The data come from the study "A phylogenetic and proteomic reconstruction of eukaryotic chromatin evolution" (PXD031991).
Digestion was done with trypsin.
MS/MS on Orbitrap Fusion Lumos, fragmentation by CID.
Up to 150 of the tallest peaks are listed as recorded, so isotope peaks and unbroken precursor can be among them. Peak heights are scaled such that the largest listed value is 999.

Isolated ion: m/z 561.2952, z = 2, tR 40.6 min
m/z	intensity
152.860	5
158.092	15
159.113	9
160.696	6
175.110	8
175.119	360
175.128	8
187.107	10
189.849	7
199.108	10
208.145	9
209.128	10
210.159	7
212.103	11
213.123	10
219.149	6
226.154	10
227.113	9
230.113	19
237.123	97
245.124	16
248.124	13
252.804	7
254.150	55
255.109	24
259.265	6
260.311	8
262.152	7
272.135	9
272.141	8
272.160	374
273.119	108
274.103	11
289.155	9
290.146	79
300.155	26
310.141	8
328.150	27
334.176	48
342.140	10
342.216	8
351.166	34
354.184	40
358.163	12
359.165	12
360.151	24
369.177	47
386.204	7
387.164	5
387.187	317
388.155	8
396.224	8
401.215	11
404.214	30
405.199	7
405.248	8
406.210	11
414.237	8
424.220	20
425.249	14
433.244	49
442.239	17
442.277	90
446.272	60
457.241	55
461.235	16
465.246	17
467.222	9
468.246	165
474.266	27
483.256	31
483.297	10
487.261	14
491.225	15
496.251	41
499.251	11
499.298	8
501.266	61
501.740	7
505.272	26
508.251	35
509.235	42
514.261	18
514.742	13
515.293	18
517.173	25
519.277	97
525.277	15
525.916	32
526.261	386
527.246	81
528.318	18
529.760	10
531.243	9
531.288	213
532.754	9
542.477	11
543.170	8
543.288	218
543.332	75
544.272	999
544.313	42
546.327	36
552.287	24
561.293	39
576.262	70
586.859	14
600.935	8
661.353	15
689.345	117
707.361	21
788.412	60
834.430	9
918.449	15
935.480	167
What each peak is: 159.11 (a2); 187.11 (b2); 334.18 (b3); 405.25 (a4); 433.24 (b4); 461.24 (y4); 468.25 (y8(2+)); 528.32 (b5-H2O); 546.33 (b5); 552.29 (parent-H2O(2+)); 561.29 (parent(2+)); 576.26 (y5); 661.35 (b6); 689.35 (y6); 788.41 (y7); 918.45 (b8); 935.48 (y8)
Possible peptides:
1. SVFVLDEQGK (confidence 85%)
Monoisotopic mass: 1120.5764 Da | Precursor mass error: -0.5 ppm | Stretches of unproven order: S1-V2, E7-Q8, G9-K10